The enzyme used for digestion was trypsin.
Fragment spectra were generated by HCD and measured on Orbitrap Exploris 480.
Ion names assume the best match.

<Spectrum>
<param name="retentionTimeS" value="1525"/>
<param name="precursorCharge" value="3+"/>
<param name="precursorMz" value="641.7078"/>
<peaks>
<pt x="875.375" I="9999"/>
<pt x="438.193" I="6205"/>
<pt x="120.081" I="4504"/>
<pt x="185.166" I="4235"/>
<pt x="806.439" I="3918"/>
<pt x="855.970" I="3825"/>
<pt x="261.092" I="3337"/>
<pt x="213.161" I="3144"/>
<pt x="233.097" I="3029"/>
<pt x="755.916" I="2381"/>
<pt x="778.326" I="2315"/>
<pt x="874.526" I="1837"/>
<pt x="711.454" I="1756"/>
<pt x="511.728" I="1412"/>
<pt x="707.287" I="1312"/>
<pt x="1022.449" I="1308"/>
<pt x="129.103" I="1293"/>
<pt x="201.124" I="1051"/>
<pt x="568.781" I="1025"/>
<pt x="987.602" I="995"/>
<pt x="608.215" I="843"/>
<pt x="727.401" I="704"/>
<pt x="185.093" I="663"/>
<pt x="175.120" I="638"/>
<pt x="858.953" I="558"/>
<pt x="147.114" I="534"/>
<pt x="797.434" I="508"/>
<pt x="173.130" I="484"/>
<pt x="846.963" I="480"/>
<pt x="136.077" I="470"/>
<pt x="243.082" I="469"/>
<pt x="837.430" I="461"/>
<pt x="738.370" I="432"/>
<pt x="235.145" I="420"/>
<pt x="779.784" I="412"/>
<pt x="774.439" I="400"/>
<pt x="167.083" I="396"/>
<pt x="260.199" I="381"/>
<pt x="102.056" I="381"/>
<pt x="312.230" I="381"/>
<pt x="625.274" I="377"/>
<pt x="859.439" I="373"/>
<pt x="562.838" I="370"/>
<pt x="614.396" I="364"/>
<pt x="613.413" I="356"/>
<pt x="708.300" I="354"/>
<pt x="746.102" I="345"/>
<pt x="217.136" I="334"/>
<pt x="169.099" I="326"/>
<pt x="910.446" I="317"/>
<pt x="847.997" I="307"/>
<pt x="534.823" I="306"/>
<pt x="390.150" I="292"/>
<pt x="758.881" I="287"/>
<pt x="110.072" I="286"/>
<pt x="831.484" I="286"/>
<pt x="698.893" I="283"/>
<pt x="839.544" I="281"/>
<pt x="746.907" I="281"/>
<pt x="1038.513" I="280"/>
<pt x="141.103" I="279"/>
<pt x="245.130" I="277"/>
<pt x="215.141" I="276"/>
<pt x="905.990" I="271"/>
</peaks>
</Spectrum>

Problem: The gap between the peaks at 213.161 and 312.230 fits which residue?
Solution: Gap: 99.069 | Match: valine (V) | Residue mass: 99.068

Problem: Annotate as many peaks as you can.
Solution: 185.166: a2, 806.439: y17^2, 855.970: y18^2, 213.161: b2, 755.916: y16^2, 874.526: y8, 711.454: y7, 987.602: y9, 727.401: y15^2, 175.120: y1, 797.434: y17-H2O^2, 846.963: y18-H2O^2, 136.077: immonium Y, 312.230: b3, 562.838: y10^2, 614.396: y6, 110.072: immonium H, 698.893: y14^2, 746.907: y16-H2O^2

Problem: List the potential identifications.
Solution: VIVTGGGTGGHIYPALAIAR (90%)

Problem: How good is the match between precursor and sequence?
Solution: The computed m/z is 641.6985; the error is therefore +14.4 ppm.

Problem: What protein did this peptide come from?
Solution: UDP-N-acetylglucosamine--N-acetylmuramyl-(pentapeptide) pyrophosphoryl-undecaprenol N-acetylglucosamine transferase (murG, A0A8S0W573), residues 3 to 22.